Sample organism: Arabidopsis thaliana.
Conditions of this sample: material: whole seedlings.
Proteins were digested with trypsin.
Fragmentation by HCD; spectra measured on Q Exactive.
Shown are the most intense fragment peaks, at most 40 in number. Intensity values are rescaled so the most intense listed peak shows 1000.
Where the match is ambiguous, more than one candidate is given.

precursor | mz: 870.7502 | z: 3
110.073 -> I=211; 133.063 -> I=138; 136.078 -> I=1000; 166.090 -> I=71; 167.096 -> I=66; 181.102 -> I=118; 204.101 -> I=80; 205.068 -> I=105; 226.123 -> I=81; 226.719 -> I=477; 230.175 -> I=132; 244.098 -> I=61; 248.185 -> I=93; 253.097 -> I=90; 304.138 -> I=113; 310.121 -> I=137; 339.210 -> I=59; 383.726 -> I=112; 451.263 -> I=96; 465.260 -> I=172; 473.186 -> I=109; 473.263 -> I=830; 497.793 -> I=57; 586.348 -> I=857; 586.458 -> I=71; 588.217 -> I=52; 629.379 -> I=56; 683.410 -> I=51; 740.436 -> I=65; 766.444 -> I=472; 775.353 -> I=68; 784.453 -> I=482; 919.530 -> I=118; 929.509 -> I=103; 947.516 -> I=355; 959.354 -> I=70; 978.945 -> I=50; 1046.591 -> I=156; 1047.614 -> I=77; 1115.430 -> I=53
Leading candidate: (tmt)-GADIPTYVM(ox)GVNEQDYGHDVAN
Estimated confidence: good
Modified residues: a TMT 6/10/11-plex tag on the N-terminus and oxidation on M9
Backbone bonds with an ion: 9 of 21
Termini: one end was not made by the enzyme
Residues whose order the peaks leave open: G1-D3, M9-D15, Y16-V20
Ion assignments: immonium H 110.07; y1 133.06; immonium Y 136.08; y2 204.10; int M(ox)G 205.07; intact tag 230.18; int NE 244.10; int HD 253.10; int VM(ox)G 304.14; int GHD 310.12; int DYGH 473.19; b3 473.26; b4 586.35; b5 683.41; b6-H2O 766.44; y7 775.35; b6 784.45; a7 919.53; b7-H2O 929.51; b7 947.52; b8 1046.59